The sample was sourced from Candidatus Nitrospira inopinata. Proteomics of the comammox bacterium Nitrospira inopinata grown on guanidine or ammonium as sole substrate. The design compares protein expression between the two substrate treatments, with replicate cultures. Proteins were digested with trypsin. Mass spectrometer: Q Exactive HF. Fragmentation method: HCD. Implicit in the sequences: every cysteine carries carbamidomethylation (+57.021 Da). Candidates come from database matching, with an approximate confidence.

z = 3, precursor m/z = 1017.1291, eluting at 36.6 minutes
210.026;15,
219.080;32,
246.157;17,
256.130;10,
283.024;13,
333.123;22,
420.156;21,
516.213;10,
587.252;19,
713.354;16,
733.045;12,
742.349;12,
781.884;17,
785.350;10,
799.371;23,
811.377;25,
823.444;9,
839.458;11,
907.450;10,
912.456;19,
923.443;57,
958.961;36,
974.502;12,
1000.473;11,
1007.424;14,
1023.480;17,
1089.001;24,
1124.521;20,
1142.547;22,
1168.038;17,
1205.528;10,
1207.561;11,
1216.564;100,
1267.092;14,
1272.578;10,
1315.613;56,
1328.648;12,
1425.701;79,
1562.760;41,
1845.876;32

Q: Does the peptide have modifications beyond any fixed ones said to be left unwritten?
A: Negative.

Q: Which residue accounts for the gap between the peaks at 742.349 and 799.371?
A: Gap of 57.022 observed, consistent with residue mass 57.021 for glycine (G).

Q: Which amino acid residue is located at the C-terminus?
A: Arginine, R.

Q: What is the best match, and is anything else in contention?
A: SMNSPTPSAMEAPADHPSVTELGPHMMAR - secure

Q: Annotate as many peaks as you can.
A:
m/z 1216.564: y23++
m/z 1425.701: y13
m/z 923.443: y17++
m/z 1315.613: y25++
m/z 1562.760: y14
m/z 958.961: y18++
m/z 1845.876: y17
m/z 219.080: b2
m/z 1089.001: y20++
m/z 799.371: y7
m/z 333.123: b3
m/z 1142.547: y10
m/z 420.156: b4
m/z 1124.521: y21++
m/z 587.252: int PSAMEA
m/z 912.456: y8
m/z 781.884: y14++
m/z 1168.038: y22++
m/z 246.157: y2
m/z 1023.480: y19++
m/z 713.354: y13++
m/z 1267.092: y24++
m/z 742.349: y6
m/z 1328.648: y12
m/z 1207.561: y23-H2O++
m/z 256.130: int PSA
m/z 516.213: int PSAME

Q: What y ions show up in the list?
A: y2, y6, y7, y8, y10, y12, y13, y14, y17, y18, y19, y20, y21, y22, y23, y24 and y25.

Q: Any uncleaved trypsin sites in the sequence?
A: None were missed.

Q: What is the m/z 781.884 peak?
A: The peak at m/z 781.884 is assigned to y14++, which represents the last 14 residues (HPSVTELGPHMMAR), charge 2+.